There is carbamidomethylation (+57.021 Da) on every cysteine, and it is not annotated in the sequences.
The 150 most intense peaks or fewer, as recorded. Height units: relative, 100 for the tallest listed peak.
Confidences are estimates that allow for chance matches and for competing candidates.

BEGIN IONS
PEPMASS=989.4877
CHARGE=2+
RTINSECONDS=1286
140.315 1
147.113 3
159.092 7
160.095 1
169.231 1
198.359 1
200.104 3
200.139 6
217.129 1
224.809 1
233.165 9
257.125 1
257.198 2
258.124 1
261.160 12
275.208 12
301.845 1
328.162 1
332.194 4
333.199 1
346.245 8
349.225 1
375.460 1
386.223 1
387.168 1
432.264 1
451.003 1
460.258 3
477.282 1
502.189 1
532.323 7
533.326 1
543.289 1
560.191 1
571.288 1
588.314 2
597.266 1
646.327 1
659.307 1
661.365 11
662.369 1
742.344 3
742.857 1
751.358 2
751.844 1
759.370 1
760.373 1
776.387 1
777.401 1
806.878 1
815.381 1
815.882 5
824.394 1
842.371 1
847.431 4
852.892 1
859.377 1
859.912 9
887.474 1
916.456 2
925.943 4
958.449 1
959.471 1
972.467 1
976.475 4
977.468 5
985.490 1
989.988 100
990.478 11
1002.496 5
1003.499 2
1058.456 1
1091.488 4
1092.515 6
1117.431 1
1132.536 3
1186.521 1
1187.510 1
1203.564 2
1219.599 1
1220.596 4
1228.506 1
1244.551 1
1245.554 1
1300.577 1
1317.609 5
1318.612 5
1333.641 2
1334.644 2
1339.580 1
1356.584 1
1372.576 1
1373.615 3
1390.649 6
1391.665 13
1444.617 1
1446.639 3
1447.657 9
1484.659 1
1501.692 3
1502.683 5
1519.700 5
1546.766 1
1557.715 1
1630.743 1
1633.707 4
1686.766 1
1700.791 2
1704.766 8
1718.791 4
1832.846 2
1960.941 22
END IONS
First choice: FLAQQGNKDEADEWAKK
Assignment confidence: very high, 99%
Formula: C87H132N24O29; Precursor mass error: +0.8 ppm; Intensity explained: 40%; Source protein: Trehalase (SMACR_00220, A0A8S9A3Y8); Taxon: Sordaria macrospora; Precursor neutral mass: 1976.961 Da
Explained peaks: 275.208 y_2, 261.160 b_2, 661.365 y_5, 233.165 a_2, 346.245 y_3, 159.092 W immonium, 532.323 y_4, 200.139 int AK, 1390.649 y_12, 1318.612 b_12 isotope, 1502.683 y_13-NH3 isotope, 1002.496 b_9, 1317.609 b_12, 1091.488 y_9, 332.194 b_3, 847.431 y_7, 976.475 y_8, 460.258 b_4, 147.113 y_1, 1446.639 b_13, 1373.615 y_12-NH3, 1501.692 y_13-NH3, 200.104 int AQ, 742.344 b_7-NH3, 588.314 b_5, 1333.641 y_11, 1334.644 y_11 isotope, 1700.791 y_15-NH3, 257.198 y_2-H2O, 751.358 y_13-NH3++, 1003.499 b_9 isotope, 257.125 int QQ, 815.381 y_14-NH3++, 1300.577 b_12-NH3, 759.370 b_7, 662.369 y_5 isotope, 328.162 int AQQ, 776.387 y_6, 533.326 y_4 isotope, 659.307 b_12++, 1219.599 y_10, 958.449 y_8-H2O, 760.373 b_7 isotope, 887.474 b_8, 432.264 a_4, 571.288 b_5-NH3, 387.168 int EWA, 258.124 int WA, 160.095 W immonium isotope, 333.199 b_3 isotope

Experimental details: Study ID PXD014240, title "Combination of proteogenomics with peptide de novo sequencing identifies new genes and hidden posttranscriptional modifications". The sample derives from Sordaria macrospora. Enzymatic digestion was performed using trypsin.